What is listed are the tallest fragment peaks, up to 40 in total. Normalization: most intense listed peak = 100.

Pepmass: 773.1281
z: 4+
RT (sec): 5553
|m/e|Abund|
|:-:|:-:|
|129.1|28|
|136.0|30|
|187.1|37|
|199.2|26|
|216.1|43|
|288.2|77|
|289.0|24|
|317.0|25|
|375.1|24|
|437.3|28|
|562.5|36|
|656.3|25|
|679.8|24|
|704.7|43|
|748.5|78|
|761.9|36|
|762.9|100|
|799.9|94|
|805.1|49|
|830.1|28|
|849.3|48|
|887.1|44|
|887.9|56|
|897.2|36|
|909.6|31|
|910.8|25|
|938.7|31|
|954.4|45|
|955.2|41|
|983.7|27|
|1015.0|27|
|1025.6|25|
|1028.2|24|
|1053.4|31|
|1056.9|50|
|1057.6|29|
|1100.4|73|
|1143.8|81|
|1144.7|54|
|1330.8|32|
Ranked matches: {"TNTLDMQSSGFDALLHEVQEIRETQAR": "99%"}
Mods: none; Precursor error: -1.6 ppm; Intensity explained: 48%; Cleavages seen: 13 of 26; From protein: Transmembrane and coiled-coil domains protein 1 (Tmcc1, Q69ZZ6); Residues: 445-471; Order not fixed by the main ion series: T1-N2, M6-Q7, A13-L14, H16-E20, I21-R27
Ion assignments:
199.2  b2-NH3
216.1  b2
317.0  b3
437.3  y7 2+
679.8  y11 2+ or y17-H2O 3+
704.7  y18 3+
748.5  y12 2+
762.9  y20 3+
805.1  y13 2+
849.3  y22 3+
897.2  y15 2+
954.4  y16 2+
1028.2  y17 2+
1056.9  y18 2+
1100.4  y19 2+
1143.8  y20 2+
1330.8  y23 2+

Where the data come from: Origin (species): Mus musculus. Sample conditions: strain: Swiss; material: brain synaptic membrane fraction; time: postnatal day 15. The protein sample was treated with trypsin for digestion. Spectra were acquired by HCD fragmentation; the instrument was Orbitrap Fusion. Fragment masses are of low resolution, good to about 0.5 m/z.